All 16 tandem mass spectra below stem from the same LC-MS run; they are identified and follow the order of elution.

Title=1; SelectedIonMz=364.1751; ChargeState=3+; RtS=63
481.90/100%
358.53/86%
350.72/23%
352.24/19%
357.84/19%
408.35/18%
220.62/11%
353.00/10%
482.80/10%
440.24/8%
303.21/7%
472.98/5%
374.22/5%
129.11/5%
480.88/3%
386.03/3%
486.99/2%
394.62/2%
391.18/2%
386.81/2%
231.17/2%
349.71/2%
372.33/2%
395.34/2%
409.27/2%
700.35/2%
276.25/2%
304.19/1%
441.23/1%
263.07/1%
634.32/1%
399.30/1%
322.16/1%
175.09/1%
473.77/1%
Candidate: KFDMEHQR, probability 99%
Explained intensity: 73%; Backbone bonds with an ion: 5 of 7; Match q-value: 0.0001; Neutral mass: 1089.503 Da
Interpreted peaks: y2 at 303.21 | y3 at 440.24 | y3(2+) at 220.62 | y5 at 700.35 | y5(2+) at 350.72 | y6(2+) at 408.35 | y7(2+) at 481.90 | b3 at 391.18 | b6(2+) at 394.62 | b3-NH3 at 374.22 | prec-H2O(3+) at 358.53 | y3 iso1 at 441.23

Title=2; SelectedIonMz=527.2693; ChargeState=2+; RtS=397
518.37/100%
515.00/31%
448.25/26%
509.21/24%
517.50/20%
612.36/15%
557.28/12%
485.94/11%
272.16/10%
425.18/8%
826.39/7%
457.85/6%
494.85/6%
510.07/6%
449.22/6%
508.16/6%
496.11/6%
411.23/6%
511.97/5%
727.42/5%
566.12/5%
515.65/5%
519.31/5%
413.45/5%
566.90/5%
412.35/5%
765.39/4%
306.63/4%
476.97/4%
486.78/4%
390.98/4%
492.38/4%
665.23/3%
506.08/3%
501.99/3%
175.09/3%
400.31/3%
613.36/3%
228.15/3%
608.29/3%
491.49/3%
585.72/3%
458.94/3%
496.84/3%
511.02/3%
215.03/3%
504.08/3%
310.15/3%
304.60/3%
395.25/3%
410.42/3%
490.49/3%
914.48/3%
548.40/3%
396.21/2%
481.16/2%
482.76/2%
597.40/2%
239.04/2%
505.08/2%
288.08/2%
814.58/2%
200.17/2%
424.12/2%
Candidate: QVVDPNEPR, probability 99%
Explained intensity: 43%; Backbone bonds with an ion: 6 of 8; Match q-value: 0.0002; Neutral mass: 1052.524 Da
Interpreted peaks: y1 at 175.09 | y2 at 272.16 | y4 at 515.00 | y5 at 612.36 | y6 at 727.42 | y7 at 826.39 | b2 at 228.15 | b3-NH3 at 310.15 | b4-NH3 at 425.18 | b7-NH3 at 765.39 | a2 at 200.17 | prec-H2O(2+) at 518.37 | y5 iso1 at 613.36

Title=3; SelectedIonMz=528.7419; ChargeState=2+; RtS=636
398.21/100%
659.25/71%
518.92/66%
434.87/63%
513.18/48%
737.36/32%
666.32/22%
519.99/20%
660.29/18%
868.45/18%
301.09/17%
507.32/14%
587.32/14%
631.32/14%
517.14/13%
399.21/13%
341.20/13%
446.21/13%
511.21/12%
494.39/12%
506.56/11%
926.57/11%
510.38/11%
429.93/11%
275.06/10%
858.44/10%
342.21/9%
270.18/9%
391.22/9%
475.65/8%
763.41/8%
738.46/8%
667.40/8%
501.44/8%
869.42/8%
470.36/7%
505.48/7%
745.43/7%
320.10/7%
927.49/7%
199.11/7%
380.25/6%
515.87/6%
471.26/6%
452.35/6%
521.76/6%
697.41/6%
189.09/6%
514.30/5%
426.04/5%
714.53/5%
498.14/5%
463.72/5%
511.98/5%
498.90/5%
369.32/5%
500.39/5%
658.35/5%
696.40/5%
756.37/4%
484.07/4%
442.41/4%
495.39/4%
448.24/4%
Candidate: GMMAMHPPGK, probability 99%
Explained intensity: 47%; Backbone bonds with an ion: 6 of 9; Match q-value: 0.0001; Neutral mass: 1055.469 Da
Interpreted peaks: y3 at 301.09 | y4 at 398.21 | y6 at 666.32 | y7 at 737.36 | y7(2+) at 369.32 | y8 at 868.45 | y8(2+) at 434.87 | y9(2+) at 500.39 | b2 at 189.09 | b3 at 320.10 | b4 at 391.22 | b6 at 659.25 | b7 at 756.37 | y4-H2O at 380.25 | y4 iso1 at 399.21 | b6 iso1 at 660.29 | y6 iso1 at 667.40 | y7 iso1 at 738.46 | y8 iso1 at 869.42

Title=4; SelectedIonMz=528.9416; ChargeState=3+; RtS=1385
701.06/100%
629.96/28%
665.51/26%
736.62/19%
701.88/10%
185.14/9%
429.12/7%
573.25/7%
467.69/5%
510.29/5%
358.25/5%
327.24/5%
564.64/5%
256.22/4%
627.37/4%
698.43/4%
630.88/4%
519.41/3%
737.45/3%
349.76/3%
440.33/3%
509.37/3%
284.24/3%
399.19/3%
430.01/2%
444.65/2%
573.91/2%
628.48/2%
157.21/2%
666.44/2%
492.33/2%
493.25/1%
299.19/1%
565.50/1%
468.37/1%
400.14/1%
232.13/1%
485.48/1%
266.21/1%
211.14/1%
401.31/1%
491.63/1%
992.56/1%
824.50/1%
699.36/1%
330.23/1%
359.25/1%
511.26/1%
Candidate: LAAAIQEHVQDAYR, probability 99%
Explained intensity: 68%; Backbone bonds with an ion: 6 of 13; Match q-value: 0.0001; Neutral mass: 1583.803 Da
Interpreted peaks: y8(2+) at 509.37 | y9(2+) at 573.25 | y10(2+) at 629.96 | y11(2+) at 665.51 | y12(2+) at 701.06 | y13(2+) at 736.62 | b2 at 185.14 | b3 at 256.22 | b4 at 327.24 | b5 at 440.33

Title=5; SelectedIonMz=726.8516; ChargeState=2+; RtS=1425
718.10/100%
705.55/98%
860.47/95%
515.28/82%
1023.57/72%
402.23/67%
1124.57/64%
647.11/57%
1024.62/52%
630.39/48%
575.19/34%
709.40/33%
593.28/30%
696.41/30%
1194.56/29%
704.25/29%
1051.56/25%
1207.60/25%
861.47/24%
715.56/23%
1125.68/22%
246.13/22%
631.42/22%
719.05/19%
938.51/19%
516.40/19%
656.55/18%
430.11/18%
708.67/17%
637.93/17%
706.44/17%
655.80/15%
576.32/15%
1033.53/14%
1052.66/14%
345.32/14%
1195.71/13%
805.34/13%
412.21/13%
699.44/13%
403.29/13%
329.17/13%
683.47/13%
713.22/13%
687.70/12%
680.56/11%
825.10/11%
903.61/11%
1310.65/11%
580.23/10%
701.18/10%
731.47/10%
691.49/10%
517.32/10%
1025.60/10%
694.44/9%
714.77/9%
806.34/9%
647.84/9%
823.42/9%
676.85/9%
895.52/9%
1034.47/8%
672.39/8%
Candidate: AAGETYETDIGVAR, probability 99%
Explained intensity: 65%; Backbone bonds with an ion: 11 of 13; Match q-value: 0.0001; Neutral mass: 1451.689 Da
Interpreted peaks: y2 at 246.13 | y3 at 345.32 | y4 at 402.23 | y5 at 515.28 | y6 at 630.39 | y7 at 731.47 | y8 at 860.47 | y9 at 1023.57 | y10 at 1124.57 | y12 at 1310.65 | y12(2+) at 655.80 | y13(2+) at 691.49 | b4 at 329.17 | b5 at 430.11 | b6 at 593.28 | b8 at 823.42 | b9 at 938.51 | b10 at 1051.56 | b12 at 1207.60 | b5-H2O at 412.21 | b6-H2O at 575.19 | b7-H2O at 704.25 | b8-H2O at 805.34 | b10-H2O at 1033.53 | prec-H2O(2+) at 718.10 | y4 iso1 at 403.29 | y5 iso1 at 516.40 | b6-H2O iso1 at 576.32 | y6 iso1 at 631.42 | y8 iso1 at 861.47 | y9 iso1 at 1024.62 | b10-H2O iso1 at 1034.47 | b10 iso1 at 1052.66 | y10 iso1 at 1125.68

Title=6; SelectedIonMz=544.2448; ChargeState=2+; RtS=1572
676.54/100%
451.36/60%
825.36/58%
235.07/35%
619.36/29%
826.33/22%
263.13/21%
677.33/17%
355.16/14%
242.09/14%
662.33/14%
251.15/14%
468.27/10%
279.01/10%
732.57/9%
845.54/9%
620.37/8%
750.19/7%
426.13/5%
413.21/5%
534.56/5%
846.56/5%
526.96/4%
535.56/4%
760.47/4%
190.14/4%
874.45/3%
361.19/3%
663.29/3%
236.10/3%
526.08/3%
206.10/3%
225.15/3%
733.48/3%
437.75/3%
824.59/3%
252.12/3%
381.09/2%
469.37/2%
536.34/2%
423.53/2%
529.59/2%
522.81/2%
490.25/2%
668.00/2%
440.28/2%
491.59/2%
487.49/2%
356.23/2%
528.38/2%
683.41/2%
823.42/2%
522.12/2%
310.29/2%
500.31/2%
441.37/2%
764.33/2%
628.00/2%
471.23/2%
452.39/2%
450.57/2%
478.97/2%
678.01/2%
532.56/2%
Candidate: YVYGDEWR, probability 95%
Explained intensity: 29%; Backbone bonds with an ion: 4 of 7; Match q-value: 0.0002; Neutral mass: 1086.475 Da
Interpreted peaks: y2 at 361.19 | y3 at 490.25 | y5 at 662.33 | y6 at 825.36 | b2 at 263.13 | b3 at 426.13 | a2 at 235.07 | y5 iso1 at 663.29 | y6 iso1 at 826.33

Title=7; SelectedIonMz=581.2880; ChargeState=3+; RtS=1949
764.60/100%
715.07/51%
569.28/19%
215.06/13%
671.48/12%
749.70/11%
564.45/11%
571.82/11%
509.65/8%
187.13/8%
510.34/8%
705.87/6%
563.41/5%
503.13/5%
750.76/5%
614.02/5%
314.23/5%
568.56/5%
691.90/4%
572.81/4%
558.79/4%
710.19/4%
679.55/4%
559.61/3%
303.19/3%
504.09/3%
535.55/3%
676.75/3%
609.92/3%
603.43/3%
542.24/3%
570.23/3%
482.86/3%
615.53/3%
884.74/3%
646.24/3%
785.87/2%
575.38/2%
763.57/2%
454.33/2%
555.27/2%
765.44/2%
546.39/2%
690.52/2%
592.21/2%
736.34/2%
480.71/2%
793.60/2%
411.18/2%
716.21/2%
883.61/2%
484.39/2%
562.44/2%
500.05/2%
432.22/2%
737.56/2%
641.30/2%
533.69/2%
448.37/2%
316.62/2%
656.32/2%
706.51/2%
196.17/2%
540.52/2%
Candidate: DVVSDVYPQALHNER, probability 99%
Explained intensity: 51%; Backbone bonds with an ion: 6 of 14; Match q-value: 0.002; Neutral mass: 1740.842 Da
Interpreted peaks: y4 at 555.27 | y8(2+) at 482.86 | y9(2+) at 564.45 | y11(2+) at 671.48 | y12(2+) at 715.07 | y13(2+) at 764.60 | b2 at 215.06 | b3 at 314.23 | a2 at 187.13

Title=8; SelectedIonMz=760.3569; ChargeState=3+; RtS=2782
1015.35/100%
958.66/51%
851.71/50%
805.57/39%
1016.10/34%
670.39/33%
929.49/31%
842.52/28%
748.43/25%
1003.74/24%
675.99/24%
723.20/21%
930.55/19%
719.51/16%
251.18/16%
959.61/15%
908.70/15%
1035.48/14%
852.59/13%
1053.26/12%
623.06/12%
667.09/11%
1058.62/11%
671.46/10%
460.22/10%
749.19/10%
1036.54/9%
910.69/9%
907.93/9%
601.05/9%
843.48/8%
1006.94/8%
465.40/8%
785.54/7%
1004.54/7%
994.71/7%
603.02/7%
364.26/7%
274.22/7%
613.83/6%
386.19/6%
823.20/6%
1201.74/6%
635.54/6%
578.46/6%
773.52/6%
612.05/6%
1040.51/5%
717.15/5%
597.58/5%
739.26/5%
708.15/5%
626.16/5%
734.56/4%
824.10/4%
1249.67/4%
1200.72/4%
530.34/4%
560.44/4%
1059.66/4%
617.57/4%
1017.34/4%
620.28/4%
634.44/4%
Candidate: YRDVVDGTEWESGDPLGEVR, probability 99%
Explained intensity: 44%; Backbone bonds with an ion: 9 of 19; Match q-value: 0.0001; Neutral mass: 2278.049 Da
Interpreted peaks: y2 at 274.22 | y4 at 460.22 | y6 at 670.39 | y7 at 785.54 | y8 at 842.52 | y9 at 929.49 | y9(2+) at 465.40 | y11(2+) at 623.06 | b6 at 748.43 | b9 at 1035.48 | b11(2+) at 675.99 | b12(2+) at 719.51 | b14(2+) at 805.57 | b16(2+) at 910.69 | b18(2+) at 1003.74 | b19(2+) at 1053.26 | y3-NH3 at 386.19 | y10-H2O at 1040.51 | y11-H2O(2+) at 613.83 | b11-H2O(2+) at 667.09 | y10 or y19(2+) at 1058.62 | y6 iso1 at 671.46 | y8 iso1 at 843.48 | y9 iso1 at 930.55 | b9 iso1 at 1036.54

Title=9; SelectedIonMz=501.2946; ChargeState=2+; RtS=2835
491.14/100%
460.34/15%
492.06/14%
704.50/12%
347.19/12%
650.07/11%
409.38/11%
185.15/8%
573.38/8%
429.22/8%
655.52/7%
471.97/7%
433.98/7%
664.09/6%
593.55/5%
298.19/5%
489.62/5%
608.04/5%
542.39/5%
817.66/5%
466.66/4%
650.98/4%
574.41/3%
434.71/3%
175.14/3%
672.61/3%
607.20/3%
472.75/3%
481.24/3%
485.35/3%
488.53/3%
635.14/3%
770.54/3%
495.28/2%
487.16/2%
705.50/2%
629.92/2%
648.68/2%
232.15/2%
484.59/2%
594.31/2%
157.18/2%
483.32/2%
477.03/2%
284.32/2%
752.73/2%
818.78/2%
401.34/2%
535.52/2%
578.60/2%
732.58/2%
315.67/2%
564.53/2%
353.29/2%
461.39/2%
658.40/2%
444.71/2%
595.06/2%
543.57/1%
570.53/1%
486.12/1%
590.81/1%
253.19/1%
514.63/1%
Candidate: LAIMLLDGR, probability 99%
Explained intensity: 31%; Backbone bonds with an ion: 7 of 8; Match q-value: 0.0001; Neutral mass: 1000.575 Da
Interpreted peaks: y1 at 175.14 | y2 at 232.15 | y3 at 347.19 | y4 at 460.34 | y5 at 573.38 | y6 at 704.50 | y7(2+) at 409.38 | b2 at 185.15 | b3 at 298.19 | b4 at 429.22 | b5 at 542.39 | b6 at 655.52 | b7 at 770.54 | y4 iso1 at 461.39 | b5 iso1 at 543.57 | y5 iso1 at 574.41 | y6 iso1 at 705.50

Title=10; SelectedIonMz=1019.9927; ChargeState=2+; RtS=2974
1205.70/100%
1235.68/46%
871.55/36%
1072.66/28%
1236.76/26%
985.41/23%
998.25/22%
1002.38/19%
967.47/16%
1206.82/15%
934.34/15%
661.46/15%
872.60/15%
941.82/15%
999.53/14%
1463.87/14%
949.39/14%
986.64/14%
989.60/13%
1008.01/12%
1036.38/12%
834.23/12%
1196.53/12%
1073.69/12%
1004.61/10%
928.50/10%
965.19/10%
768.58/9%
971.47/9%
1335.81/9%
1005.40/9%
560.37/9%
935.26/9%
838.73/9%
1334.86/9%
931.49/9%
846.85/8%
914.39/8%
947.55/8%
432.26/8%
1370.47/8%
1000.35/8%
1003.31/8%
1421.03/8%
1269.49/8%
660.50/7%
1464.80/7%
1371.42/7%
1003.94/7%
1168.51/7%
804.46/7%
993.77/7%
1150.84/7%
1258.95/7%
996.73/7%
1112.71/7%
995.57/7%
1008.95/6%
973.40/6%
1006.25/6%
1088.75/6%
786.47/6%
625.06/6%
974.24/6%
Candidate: STGGSSVEVYSNPITQAWR, probability 99%
Explained intensity: 31%; Backbone bonds with an ion: 8 of 18; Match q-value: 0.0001; Neutral mass: 2037.971 Da
Interpreted peaks: y3 at 432.26 | y4 at 560.37 | y5 at 661.46 | y7 at 871.55 | y9 at 1072.66 | y10 at 1235.68 | y11 at 1334.86 | y12 at 1463.87 | b9 at 804.46 | b10 at 967.47 | b12 at 1168.51 | b9-H2O at 786.47 | y7 iso1 at 872.60 | y9 iso1 at 1073.69 | y10 iso1 at 1236.76 | y12 iso1 at 1464.80

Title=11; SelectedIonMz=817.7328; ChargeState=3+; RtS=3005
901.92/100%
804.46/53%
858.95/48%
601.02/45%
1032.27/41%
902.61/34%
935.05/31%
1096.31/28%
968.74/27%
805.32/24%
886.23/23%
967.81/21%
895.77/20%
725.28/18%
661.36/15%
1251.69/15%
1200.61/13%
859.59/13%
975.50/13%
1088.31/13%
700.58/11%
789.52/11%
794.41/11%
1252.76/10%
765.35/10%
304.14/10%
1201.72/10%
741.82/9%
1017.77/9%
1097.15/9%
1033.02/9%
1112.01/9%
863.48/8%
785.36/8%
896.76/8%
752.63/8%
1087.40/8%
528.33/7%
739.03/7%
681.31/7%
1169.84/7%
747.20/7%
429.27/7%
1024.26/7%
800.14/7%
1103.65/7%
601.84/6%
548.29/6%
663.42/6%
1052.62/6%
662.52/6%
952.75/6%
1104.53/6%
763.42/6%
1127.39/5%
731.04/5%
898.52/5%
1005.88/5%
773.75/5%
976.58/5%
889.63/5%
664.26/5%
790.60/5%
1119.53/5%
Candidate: IFQEYIEEKAPGAWQLEDER, probability 99%
Explained intensity: 40%; Backbone bonds with an ion: 15 of 19; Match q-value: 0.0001; Neutral mass: 2450.177 Da
Interpreted peaks: y2 at 304.14 | y4 at 548.29 | y5 at 661.36 | y6 at 789.52 | y7 at 975.50 | y9 at 1103.65 | y10 at 1200.61 | y10(2+) at 601.02 | y12(2+) at 700.58 | y13(2+) at 765.35 | y15(2+) at 886.23 | y16(2+) at 967.81 | y17(2+) at 1032.27 | y18(2+) at 1096.31 | y19(2+) at 1169.84 | b5 at 681.31 | b6 at 794.41 | b8 at 1052.62 | b10 at 1251.69 | b13(2+) at 739.03 | b16(2+) at 952.75 | b5-H2O at 663.42 | y5 iso1 at 662.52 | y6 iso1 at 790.60 | y7 iso1 at 976.58 | y9 iso1 at 1104.53 | y10 iso1 at 1201.72 | b10 iso1 at 1252.76

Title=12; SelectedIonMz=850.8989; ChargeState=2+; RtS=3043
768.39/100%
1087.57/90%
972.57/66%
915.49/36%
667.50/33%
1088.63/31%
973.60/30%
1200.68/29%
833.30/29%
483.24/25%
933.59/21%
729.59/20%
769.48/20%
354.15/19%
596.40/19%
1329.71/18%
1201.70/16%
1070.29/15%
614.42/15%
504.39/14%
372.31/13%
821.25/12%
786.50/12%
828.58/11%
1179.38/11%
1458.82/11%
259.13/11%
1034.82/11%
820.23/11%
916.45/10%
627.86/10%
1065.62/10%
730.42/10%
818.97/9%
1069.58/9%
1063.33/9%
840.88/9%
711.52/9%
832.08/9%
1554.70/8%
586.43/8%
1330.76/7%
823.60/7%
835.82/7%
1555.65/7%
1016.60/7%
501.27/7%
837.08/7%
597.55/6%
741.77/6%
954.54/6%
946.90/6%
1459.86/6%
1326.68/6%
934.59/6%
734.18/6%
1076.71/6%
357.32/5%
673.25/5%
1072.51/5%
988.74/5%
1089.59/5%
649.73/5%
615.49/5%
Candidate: ELEELDGFTYEEVK, probability 99%
Explained intensity: 76%; Backbone bonds with an ion: 11 of 13; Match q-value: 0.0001; Neutral mass: 1699.783 Da
Interpreted peaks: y4 at 504.39 | y5 at 667.50 | y6 at 768.39 | y7 at 915.49 | y8 at 972.57 | y9 at 1087.57 | y10 at 1200.68 | y11 at 1329.71 | y12 at 1458.82 | b3 at 372.31 | b4 at 501.27 | b5 at 614.42 | b6 at 729.59 | b7 at 786.50 | b8 at 933.59 | b11 at 1326.68 | b13 at 1554.70 | y3-H2O at 357.32 | y8-H2O at 954.54 | y9-H2O at 1069.58 | b3-H2O at 354.15 | b4-H2O at 483.24 | b5-H2O at 596.40 | b6-H2O at 711.52 | b9-H2O at 1016.60 | a5 at 586.43 | b5-H2O iso1 at 597.55 | b5 iso1 at 615.49 | b6 iso1 at 730.42 | y6 iso1 at 769.48 | y7 iso1 at 916.45 | b8 iso1 at 934.59 | y8 iso1 at 973.60 | y9 iso1 at 1088.63 | y10 iso1 at 1201.70 | y11 iso1 at 1330.76 | y12 iso1 at 1459.86 | b13 iso1 at 1555.65

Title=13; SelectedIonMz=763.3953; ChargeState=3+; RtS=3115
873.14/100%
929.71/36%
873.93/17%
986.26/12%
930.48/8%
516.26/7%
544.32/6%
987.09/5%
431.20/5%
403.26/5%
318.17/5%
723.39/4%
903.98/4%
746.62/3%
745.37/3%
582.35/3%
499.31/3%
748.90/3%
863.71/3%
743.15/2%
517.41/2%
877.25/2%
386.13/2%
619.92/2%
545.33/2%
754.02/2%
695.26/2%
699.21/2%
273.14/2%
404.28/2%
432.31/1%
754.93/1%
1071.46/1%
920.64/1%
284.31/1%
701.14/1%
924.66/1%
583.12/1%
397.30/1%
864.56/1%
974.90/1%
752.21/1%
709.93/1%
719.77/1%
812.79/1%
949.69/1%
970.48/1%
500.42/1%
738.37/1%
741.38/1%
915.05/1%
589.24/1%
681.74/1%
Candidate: FGLILPQTC[+57.0215]DSSISGLSHTVR, probability 90%
Explained intensity: 61%; Backbone bonds with an ion: 3 of 20; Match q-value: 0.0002; Neutral mass: 2287.164 Da
Interpreted peaks: y16(2+) at 873.14 | y17(2+) at 929.71 | y18(2+) at 986.26 | b3 at 318.17 | b4 at 431.20 | b5 at 544.32 | a4 at 403.26 | b4 iso1 at 432.31 | b5 iso1 at 545.33

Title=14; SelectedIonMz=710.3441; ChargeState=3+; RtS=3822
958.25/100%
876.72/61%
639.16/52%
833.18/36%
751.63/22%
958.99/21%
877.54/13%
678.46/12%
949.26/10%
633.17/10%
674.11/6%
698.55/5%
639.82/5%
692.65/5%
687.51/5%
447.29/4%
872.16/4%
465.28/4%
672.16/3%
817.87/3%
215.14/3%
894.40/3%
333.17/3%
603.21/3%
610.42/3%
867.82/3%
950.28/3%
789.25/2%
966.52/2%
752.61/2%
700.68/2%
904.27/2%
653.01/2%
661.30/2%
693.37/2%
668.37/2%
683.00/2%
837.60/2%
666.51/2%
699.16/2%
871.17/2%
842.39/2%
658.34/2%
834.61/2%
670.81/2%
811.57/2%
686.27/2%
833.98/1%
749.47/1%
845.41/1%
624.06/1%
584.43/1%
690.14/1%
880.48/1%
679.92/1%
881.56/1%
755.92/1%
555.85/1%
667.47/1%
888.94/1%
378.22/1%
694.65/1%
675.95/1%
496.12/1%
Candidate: DVYSYEC[+57.0215]YIALLAHQQR, probability 90%
Explained intensity: 66%; Backbone bonds with an ion: 4 of 16; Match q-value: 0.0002; Neutral mass: 2128.010 Da
Interpreted peaks: y12(2+) at 751.63 | y13(2+) at 833.18 | y14(2+) at 876.72 | y15(2+) at 958.25 | b2 at 215.14 | b4 at 465.28 | y15-H2O(2+) at 949.26 | b4-H2O at 447.29 | b5-H2O at 610.42 | b10(2+) or y15-H2O(3+) at 633.17 | y5 or y15(3+) at 639.16

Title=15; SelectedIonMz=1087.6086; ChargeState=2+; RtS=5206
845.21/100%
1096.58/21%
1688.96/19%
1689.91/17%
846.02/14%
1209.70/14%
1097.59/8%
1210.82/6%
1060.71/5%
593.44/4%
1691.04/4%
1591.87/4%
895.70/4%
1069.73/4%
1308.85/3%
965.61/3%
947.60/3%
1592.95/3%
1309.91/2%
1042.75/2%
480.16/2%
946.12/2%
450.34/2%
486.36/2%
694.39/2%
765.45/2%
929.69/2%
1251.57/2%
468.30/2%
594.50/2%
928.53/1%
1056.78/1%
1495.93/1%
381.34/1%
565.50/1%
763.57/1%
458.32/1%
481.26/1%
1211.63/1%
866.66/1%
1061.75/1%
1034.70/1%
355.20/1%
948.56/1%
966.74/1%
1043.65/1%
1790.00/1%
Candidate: LGITTPPWVIPAYAYVLGSR, probability 99%
Explained intensity: 81%; Backbone bonds with an ion: 10 of 19; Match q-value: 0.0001; Neutral mass: 2173.203 Da
Interpreted peaks: y6 at 694.39 | y7 at 765.45 | y8 at 928.53 | y10 at 1096.58 | y11 at 1209.70 | y12 at 1308.85 | y14 at 1591.87 | y15 at 1688.96 | y15(2+) at 845.21 | y16(2+) at 895.70 | y17(2+) at 946.12 | b5 at 486.36 | b9 at 965.61 | b5-H2O at 468.30 | b9-H2O at 947.60 | b10-H2O at 1060.71 | b9-H2O iso1 at 948.56 | b9 iso1 at 966.74 | b10-H2O iso1 at 1061.75 | y10 iso1 at 1097.59 | y11 iso1 at 1210.82 | y12 iso1 at 1309.91 | y14 iso1 at 1592.95 | y15 iso1 at 1689.91

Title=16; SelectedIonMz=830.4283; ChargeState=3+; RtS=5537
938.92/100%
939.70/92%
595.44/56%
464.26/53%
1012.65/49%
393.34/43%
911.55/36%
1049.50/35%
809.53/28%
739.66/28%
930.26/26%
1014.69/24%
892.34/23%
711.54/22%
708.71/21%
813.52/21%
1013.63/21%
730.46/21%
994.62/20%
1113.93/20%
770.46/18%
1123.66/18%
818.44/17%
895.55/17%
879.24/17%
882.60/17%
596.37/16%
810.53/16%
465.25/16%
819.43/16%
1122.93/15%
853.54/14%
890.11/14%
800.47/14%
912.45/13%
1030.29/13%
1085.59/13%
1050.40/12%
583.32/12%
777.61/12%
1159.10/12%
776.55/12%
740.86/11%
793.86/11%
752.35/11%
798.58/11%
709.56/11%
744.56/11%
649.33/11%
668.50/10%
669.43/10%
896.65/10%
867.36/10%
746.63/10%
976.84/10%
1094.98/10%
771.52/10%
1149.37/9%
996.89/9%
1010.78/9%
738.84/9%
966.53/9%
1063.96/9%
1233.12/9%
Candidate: VVQQQQSLTPEELAETLMAFAR, probability 99%
Explained intensity: 40%; Backbone bonds with an ion: 10 of 21; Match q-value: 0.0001; Neutral mass: 2488.263 Da
Interpreted peaks: y3 at 393.34 | y4 at 464.26 | y5 at 595.44 | y7 at 809.53 | y13(2+) at 739.66 | y16(2+) at 890.11 | b6 at 711.54 | b7 at 798.58 | b8 at 911.55 | b9 at 1012.65 | b14(2+) at 776.55 | b19(2+) at 1049.50 | b20(2+) at 1122.93 | b9-H2O at 994.62 | b16-H2O(2+) at 882.60 | b21-H2O(2+) at 1149.37 | y4 iso1 at 465.25 | y5 iso1 at 596.37 | y7 iso1 at 810.53 | b8 iso1 at 912.45

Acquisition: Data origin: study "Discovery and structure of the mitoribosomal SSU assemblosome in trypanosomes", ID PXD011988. Sample: Trypanosoma brucei brucei TREU927. The digestion used trypsin. The experiment used LTQ Orbitrap Elite as its mass spectrometer. Fragment m/z values are accurate only to about 0.5.